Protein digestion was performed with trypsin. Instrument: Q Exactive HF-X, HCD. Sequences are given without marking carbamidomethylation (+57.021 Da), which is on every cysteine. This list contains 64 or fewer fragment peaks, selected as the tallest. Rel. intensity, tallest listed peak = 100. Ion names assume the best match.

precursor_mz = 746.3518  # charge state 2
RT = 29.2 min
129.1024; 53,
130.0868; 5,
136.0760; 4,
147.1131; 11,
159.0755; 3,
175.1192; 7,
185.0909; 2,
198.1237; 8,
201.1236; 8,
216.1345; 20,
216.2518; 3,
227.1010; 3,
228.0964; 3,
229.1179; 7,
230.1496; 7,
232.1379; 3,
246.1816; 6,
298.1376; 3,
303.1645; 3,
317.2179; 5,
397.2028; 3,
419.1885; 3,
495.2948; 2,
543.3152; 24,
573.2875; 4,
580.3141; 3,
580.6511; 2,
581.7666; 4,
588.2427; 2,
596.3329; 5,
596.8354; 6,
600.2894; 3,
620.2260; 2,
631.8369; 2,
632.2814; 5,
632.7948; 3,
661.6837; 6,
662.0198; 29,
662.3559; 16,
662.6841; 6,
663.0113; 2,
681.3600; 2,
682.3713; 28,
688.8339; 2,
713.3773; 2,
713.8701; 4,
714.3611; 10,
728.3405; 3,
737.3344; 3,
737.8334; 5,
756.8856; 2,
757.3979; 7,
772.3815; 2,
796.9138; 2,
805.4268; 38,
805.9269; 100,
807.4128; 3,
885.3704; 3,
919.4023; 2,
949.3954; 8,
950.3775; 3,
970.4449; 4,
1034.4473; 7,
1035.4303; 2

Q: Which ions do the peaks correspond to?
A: y1 +K at 147.1131 | y2 +V at 246.1816 | y3 +A at 317.2179 | y5 +PE at 543.3152 | y7 +ND at 772.3815 | y8 +M(ox) at 919.4023 | y9 +D at 1034.4473 | y10++ +K at 581.7666 | y12++ +LT at 688.8339 | b2 +DL at 229.1179 | b5 +TKD at 573.2875 | b8 +M(ox)ND at 949.3954 | b10++ +PE at 588.2427 | y1-H2O at 129.1024 | y1-NH3 at 130.0868 | y9-CH4SO at 970.4449 | a2 at 201.1236 | precursor-H2O++ at 737.3344 | precursor-NH3++ at 737.8334

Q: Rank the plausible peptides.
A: DLTKDM(ox)NDPEAVK, high